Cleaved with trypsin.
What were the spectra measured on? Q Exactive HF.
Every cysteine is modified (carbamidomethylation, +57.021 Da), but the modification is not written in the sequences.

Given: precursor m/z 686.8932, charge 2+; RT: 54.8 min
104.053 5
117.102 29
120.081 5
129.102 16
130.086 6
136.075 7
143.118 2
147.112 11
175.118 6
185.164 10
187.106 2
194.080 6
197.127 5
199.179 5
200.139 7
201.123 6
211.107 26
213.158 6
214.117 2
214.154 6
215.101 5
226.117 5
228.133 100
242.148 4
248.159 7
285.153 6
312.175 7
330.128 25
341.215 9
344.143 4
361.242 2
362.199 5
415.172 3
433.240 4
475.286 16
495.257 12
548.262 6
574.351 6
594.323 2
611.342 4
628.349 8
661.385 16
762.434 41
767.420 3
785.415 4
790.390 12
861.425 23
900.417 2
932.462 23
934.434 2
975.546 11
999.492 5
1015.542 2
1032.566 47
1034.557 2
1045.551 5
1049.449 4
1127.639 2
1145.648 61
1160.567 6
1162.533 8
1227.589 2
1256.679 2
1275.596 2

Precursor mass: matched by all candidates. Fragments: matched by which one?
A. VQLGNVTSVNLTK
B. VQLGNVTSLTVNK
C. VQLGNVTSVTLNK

Answer: A
b and y ions with a match: 13 for A, 10 for B and 11 for C.

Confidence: very strong
Labelled peaks: y1 = 147.112; y2 = 248.159; y3 = 361.242; y4 = 475.286; y5 = 574.351; y6 = 661.385; y7 = 762.434; y9 = 975.546; y10 = 1032.566; y11 = 1145.648; b2 = 228.133; b3 = 341.215; b6 = 611.342; y1-18 = 129.102; y1-17 = 130.086; y10-17 = 1015.542; y11-18 = 1127.639; y12-17 = 1256.679; y12-18^2 = 628.349; b2-17 = 211.107; b5-17 = 495.257; b6-17 = 594.323; a2 = 200.139; int SV = 187.106; int VT = 201.123; int NV = 214.117; int QL-28 = 214.154; int QL = 242.148; int LGN = 285.153
Likely interfering peptide: VDDLAAELDASQK, charge 2, m/z 687.84; its peaks: b2 = 215.101; b3 = 330.128; y3 = 362.199; y4 = 433.240; y5 = 548.262; y7 = 790.390; y8 = 861.425; y9 = 932.462; y10 = 1045.551; y11 = 1160.567; y12 = 1275.596